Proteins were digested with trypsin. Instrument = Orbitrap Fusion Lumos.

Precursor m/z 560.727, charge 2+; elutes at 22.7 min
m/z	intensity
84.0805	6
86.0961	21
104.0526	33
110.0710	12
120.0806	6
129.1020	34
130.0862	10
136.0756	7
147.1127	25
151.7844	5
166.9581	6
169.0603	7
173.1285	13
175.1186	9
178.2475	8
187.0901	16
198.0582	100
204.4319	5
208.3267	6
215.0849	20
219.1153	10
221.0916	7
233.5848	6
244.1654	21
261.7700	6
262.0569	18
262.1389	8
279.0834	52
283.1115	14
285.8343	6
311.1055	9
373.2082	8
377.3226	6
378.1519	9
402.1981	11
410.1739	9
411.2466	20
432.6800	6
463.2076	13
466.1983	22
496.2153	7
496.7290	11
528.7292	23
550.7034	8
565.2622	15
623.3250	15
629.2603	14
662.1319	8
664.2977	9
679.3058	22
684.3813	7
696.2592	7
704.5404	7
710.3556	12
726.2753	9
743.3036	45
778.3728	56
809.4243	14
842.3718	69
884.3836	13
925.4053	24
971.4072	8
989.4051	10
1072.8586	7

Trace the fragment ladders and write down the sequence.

Precursor m/z 560.727 at 2+ works out to 1119.439 Da neutral mass.

y ladder as read from the C-terminus, with water plus a proton (19.018) as the base:
y1 147.1127: +128.0949 = K
y2 262.1389: +115.0262 = D
y4 466.1983: +204.0594 = possibly G + M(+15.99) (order not shown)
y5 629.2603: +163.0620 = Y
y6 743.3036: +114.0433 = N
y7 842.3718: +99.0682 = V
y8 989.4051: +147.0333 = M(+15.99)
Final y -> MH+: 131.04 = M

b ions read from the N-terminal end; the starting point is a proton (1.007):
b2 279.0834: +278.0761 = possibly D + Y, or M + M(+15.99) (order not shown)
b3 378.1519: +99.0685 = V

Partial sequence: MM[Oxidation]VNY[204.0594 Da]DK.

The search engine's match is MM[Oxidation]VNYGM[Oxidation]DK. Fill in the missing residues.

204.0594: GM[Oxidation], 204.057 by calculation
Its calculated mass is 1119.440 Da, and the precursor gives 1119.439.

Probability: 95%
Peak annotations: imm(K-17) (84.0805), imm(M) (104.0526), y1-18 (129.1020), y1-17 (130.0862), imm(Y) (136.0756), y1 (147.1127), b2-64 (215.0849), y2 (262.1389), b2 (279.0834), b3 (378.1519), y4-64 (402.1981), y4 (466.1983), precursor-64^2 (528.7292), y5-64 (565.2622), y5 (629.2603), y6-64 (679.3058), y6-17 (726.2753), y6 (743.3036), y7-64 (778.3728), y7 (842.3718), y8-64 (925.4053), y8 (989.4051)